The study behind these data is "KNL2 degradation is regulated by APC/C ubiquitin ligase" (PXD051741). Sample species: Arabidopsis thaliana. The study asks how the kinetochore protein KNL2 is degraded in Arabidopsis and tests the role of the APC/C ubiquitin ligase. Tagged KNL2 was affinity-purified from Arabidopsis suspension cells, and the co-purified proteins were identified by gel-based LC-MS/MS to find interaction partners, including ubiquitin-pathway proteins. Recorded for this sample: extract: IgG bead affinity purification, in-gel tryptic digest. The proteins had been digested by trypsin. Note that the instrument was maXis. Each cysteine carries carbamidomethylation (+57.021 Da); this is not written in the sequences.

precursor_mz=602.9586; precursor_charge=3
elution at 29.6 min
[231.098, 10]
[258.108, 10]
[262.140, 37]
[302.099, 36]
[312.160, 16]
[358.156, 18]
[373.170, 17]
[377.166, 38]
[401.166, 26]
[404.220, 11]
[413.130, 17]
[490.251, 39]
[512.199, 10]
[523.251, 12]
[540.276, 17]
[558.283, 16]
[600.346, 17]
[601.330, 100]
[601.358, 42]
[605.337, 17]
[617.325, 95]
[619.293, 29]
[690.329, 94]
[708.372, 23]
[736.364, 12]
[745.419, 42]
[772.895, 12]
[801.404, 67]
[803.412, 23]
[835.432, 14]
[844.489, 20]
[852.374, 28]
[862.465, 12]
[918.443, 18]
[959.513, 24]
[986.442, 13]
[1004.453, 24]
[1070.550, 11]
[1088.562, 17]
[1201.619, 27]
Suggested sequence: EKSNVTETDIAEIN(deam)DK (near certain)
PTMs: deamidation on N14; Theoretical neutral mass: 1805.8531 Da; Mass error: +0.5 ppm; Explained intensity: 31%; Bond coverage: 8 of 15; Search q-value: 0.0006; Order not shown by the fragments: E1-V5, T6-T8, D15-K16
Annotated peaks: 690.329 y6; 490.251 y4; 377.166 y3; 262.140 y2; 619.293 y5; 1004.453 b9; 803.412 y7; 918.443 y8; 540.276 b5-18; 558.283 b5; 986.442 b9-18